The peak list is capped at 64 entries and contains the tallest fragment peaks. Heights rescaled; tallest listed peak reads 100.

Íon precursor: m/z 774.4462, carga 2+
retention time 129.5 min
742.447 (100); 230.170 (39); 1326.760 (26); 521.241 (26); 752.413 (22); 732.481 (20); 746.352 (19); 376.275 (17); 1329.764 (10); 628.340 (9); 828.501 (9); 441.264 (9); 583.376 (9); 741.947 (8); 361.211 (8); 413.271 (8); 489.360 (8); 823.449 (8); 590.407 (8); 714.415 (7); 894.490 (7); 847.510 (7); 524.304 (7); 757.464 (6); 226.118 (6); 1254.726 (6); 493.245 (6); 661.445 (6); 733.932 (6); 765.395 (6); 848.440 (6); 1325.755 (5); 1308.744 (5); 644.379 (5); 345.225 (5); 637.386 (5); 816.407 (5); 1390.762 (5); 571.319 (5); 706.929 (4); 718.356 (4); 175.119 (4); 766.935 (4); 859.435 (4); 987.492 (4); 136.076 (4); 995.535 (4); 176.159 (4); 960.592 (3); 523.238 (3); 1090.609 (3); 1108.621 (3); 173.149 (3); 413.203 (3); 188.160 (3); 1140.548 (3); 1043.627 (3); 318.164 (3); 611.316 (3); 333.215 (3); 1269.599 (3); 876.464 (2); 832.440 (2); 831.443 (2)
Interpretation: (+229.16)-PNM(+15.99)IDAATLK(+229.16) (99%)
Modified residues: a TMT 6/10/11-plex tag on the N-terminus, oxidation on M3 and a TMT 6/10/11-plex tag on K10; Monoisotopic mass: 1546.8795 Da; Precursor error: -1.0 ppm; Matched intensity: 52%; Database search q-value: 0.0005; Protein's organism: Homo sapiens; Measured neutral mass: 1546.878 Da
Annotated peaks: cleaved tag = 230.170, y1 = 376.275, a2 = 413.271, b2 = 441.264, y2 = 489.360, b3-CH4SO = 524.304, y3 = 590.407, b4-CH4SO = 637.386, y4 = 661.445, y5 = 732.481, parent-CH4SO²⁺ = 742.447, b5-CH4SO = 752.413, b5 = 816.407, b6-CH4SO = 823.449, y6 = 847.510, b7-CH4SO = 894.490, y7 = 960.592, b8-CH4SO = 995.535, y8-CH4SO = 1043.627, y8-NH3 = 1090.609, b9-CH4SO = 1108.621

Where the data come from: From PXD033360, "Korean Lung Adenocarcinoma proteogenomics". In terms of species, the sample is from Homo sapiens. Sample details: material: lung tissue; clinical group: never-smoker lung adenocarcinoma without EGFR or ALK alteration; extract: tryptic peptides, high-pH reversed-phase fraction, global proteome; fraction: 10. Digest: trypsin. Measured on Q Exactive (HCD).